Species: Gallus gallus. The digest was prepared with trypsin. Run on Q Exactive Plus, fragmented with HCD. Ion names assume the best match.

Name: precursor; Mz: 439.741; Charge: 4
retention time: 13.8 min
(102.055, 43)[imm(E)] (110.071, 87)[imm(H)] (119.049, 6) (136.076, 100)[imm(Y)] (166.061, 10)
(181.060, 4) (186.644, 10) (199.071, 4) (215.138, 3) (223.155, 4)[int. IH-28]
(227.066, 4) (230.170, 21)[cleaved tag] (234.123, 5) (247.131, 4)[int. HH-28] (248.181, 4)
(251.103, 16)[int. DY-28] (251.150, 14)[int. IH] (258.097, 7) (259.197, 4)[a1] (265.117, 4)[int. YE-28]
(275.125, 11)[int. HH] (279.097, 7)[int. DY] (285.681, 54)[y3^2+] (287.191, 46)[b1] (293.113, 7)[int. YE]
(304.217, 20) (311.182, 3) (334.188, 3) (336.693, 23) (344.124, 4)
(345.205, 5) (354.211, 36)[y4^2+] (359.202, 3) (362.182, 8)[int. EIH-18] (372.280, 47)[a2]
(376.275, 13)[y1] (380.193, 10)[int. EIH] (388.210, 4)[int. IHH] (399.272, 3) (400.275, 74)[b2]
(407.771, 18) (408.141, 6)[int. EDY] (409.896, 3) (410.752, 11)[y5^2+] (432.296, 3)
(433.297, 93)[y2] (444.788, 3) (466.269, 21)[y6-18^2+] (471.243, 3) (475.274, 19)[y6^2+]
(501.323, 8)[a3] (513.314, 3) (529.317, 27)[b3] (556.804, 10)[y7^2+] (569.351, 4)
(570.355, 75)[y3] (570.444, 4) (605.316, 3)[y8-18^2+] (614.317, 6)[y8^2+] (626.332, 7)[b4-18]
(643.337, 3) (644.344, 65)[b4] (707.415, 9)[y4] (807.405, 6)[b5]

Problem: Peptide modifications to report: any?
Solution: Yes, the following: a TMT 6/10/11-plex tag on the N-terminus and a TMT 6/10/11-plex tag on K11.

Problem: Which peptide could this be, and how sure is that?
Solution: [TMT6plex]-GIEDYEIHHGK[TMT6plex] 0.99